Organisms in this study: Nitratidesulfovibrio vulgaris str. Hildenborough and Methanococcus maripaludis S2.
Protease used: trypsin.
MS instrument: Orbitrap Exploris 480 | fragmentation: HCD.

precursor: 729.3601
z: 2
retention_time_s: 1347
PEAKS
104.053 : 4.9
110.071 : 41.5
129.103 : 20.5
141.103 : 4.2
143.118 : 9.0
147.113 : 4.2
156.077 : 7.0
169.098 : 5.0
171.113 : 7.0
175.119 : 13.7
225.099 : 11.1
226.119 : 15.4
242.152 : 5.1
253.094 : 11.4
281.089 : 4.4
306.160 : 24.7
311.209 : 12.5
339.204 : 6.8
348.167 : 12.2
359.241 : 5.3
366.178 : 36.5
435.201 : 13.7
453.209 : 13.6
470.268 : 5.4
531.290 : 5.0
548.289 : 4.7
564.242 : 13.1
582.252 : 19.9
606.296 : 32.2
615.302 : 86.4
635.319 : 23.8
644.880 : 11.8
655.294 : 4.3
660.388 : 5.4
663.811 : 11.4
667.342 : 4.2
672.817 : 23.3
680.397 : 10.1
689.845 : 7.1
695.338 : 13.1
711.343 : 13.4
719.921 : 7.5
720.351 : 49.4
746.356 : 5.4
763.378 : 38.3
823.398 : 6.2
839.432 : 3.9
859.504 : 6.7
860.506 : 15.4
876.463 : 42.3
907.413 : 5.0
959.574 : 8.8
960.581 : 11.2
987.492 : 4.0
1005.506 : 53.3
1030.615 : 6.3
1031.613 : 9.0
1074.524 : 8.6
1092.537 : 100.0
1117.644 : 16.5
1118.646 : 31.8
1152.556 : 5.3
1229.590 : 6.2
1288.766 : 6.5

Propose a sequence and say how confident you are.
1. LDHSEIQSLEMR (confidence 0.99)

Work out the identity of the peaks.
* 1092.537 = y9
* 615.302 = y10^2
* 1005.506 = y8
* 720.351 = p-H2O^2
* 876.463 = y7
* 110.071 = immonium H
* 763.378 = y6
* 366.178 = b3
* 606.296 = y10-H2O^2
* 306.160 = y2
* 635.319 = y5
* 672.817 = y11^2
* 582.252 = b5
* 175.119 = y1
* 435.201 = y3
* 453.209 = b4
* 695.338 = b6
* 564.242 = b5-H2O
* 253.094 = internal DH
* 663.811 = y11-H2O^2
* 225.099 = internal HS
* 1074.524 = y9-H2O
* 823.398 = b7
* 1229.590 = y10
* 746.356 = y6-NH3
* 1152.556 = b10
* 242.152 = internal IQ
* 104.053 = immonium M
* 548.289 = y4
* 667.342 = a6
* 987.492 = y8-H2O

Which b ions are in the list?
b3, b4, b5, b6, b7 and b10.